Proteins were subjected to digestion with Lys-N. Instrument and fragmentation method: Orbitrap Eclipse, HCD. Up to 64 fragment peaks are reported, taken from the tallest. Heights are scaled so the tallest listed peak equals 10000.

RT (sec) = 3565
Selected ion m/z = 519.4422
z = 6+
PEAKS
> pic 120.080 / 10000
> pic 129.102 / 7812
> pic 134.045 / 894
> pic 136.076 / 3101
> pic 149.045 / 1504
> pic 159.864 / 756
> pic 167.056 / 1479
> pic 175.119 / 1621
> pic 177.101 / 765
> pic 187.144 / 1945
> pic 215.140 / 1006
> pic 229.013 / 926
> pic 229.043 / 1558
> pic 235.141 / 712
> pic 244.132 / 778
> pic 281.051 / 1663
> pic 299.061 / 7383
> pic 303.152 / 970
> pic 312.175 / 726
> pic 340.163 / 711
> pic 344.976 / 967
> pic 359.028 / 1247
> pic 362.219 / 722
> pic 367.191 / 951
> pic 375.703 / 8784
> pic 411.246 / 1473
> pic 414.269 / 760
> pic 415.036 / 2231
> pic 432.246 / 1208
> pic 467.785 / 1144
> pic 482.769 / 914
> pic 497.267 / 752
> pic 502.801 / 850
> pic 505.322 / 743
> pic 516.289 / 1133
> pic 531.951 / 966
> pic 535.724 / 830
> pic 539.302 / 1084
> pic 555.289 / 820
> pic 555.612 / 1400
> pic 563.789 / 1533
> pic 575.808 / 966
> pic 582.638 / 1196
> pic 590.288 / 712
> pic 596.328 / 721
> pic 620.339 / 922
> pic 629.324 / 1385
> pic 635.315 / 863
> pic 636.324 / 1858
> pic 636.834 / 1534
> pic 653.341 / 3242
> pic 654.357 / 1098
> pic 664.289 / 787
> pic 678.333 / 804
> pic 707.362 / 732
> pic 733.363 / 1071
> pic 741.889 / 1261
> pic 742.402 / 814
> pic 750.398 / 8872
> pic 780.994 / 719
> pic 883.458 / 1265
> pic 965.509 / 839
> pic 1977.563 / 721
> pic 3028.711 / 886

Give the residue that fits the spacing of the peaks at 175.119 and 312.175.
The difference is 137.056, which corresponds to histidine (H), residue mass 137.059.

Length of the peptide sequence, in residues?
Its length is 27 residues.

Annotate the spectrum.
120.080 -> imm(F); 136.076 -> imm(Y); 175.119 -> y1; 187.144 -> internal TL-CO; 215.140 -> internal TL; 312.175 -> y2; 340.163 -> internal PNQ; 367.191 -> y6-NH3++; 375.703 -> y6++; 411.246 -> y3; 414.269 -> b4; 432.246 -> y7++; 482.769 -> y8++; 497.267 -> b9-H2O++; 539.302 -> y4; 563.789 -> b10++; 620.339 -> b11++; 636.324 -> y5-NH3; 653.341 -> y5; 733.363 -> y6-NH3; 741.889 -> b13++; 742.402 -> y13-H2O++; 750.398 -> y6; 965.509 -> b17++

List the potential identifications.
{"KLATPEDKQDIDKQYVGFATLPNQVHR": "99%"}

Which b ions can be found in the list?
b4, b10, b11, b13 and b17.

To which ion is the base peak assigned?
The signal at m/z 120.080 is annotated imm(F): the immonium ion of phenylalanine.

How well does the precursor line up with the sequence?
The calculated m/z is 519.4431, so the error is -1.7 ppm.

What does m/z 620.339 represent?
The signal at m/z 620.339 is annotated b11++: the first 11 residues (KLATPEDKQDI), charge 2+.